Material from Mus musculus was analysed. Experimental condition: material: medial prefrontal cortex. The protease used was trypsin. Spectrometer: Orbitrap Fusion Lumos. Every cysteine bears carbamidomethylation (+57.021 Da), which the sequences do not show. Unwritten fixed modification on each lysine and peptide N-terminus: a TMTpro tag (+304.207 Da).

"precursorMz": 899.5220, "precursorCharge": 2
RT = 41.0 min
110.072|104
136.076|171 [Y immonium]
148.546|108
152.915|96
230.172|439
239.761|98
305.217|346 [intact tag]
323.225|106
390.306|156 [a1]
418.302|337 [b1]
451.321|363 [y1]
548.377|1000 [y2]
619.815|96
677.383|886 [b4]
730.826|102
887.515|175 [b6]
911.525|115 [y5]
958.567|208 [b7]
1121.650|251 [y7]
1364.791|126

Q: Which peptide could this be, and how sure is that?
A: IGSDPLAYEPK
Match confidence: very high, 99%

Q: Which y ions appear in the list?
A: y1, y2, y5 and y7.

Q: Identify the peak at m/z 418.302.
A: It is b1 at m/z 418.302: the first residue (I), charge 1+.

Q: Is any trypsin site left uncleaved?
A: The peptide contains none.